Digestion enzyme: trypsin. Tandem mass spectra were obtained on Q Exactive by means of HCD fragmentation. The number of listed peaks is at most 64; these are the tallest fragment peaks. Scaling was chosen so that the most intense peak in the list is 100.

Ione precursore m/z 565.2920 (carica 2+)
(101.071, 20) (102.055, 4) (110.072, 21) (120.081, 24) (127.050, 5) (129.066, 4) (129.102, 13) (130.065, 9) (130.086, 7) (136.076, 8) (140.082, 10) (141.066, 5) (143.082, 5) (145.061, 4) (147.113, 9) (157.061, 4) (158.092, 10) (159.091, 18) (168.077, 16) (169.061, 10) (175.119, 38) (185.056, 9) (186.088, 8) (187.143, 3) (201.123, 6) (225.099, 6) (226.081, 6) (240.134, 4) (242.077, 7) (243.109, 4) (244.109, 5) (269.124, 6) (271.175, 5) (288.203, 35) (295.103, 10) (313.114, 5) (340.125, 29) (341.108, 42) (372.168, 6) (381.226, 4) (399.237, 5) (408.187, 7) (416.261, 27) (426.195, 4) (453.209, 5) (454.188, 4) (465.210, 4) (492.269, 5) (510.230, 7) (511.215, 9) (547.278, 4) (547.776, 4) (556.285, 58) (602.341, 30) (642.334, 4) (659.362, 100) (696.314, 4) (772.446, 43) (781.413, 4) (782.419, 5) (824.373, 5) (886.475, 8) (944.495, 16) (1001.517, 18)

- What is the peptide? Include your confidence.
  QGGDLGWQIR - secure, 99%

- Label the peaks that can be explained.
  175.119: y(1), 288.203: y(2), 416.261: y(3), 602.341: y(4), 659.362: y(5), 772.446: y(6), 944.495: y(8), 1001.517: y(9), 186.088: b(2), 243.109: b(3), 271.175: y(2)-NH3, 399.237: y(3)-NH3, 642.334: y(5)-NH3, 168.077: b(2)-H2O, 169.061: b(2)-NH3, 225.099: b(3)-H2O, 226.081: b(3)-NH3, 340.125: b(4)-H2O, 341.108: b(4)-NH3, 453.209: b(5)-H2O, 510.230: b(6)-H2O, 511.215: b(6)-NH3, 696.314: b(7)-H2O, 824.373: b(8)-H2O, 101.071: a(1), 158.092: a(2), 556.285: precursor-H2O 2+, 244.109: GW internal, 372.168: GWQ internal, 159.091: immonium W